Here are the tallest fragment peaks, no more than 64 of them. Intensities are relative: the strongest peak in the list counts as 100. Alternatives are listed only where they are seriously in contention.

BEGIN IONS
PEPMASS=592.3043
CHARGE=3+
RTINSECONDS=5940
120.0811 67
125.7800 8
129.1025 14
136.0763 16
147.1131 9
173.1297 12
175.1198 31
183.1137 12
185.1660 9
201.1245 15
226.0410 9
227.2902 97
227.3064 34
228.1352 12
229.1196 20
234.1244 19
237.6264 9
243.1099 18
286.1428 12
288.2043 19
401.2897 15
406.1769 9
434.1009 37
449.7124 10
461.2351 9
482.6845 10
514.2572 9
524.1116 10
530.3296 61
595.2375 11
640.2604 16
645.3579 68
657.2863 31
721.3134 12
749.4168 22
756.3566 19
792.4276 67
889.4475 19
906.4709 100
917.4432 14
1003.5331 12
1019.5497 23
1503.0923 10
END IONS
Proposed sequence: VENQEGVLNFDEILR
Probability: 0.50
Close rivals: VENQEGVINFDEILR, 0.50
These differ only by I and L, which have the same mass.
Fragment matches (best match):
y7 906.4709
y5 645.3579
F immonium 120.0811
y6 792.4276
y4 530.3296
y1 175.1198
b6 657.2863
y8 1019.5497
b2 229.1196
y7-NH3 889.4475
y2 288.2043
b7 756.3566
internal NQ 243.1099
b6-NH3 640.2604
a2 201.1245
y3 401.2897
internal EGV 286.1428
internal LN 228.1352

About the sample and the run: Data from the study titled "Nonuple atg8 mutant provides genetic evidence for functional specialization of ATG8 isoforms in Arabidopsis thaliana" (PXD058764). The analysed material came from Arabidopsis thaliana. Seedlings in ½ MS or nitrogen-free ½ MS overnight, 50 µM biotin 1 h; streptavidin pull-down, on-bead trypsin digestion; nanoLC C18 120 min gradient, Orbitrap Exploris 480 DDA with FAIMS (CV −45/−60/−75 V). Conditions of this sample: strain: Col-0; material: seedlings, 7-day-old; extract: streptavidin pull-down of biotinylated proteins, on-bead trypsin digest. The proteins underwent trypsin digestion. The measurements used Orbitrap Exploris 480 as the mass spectrometer and HCD for fragmentation.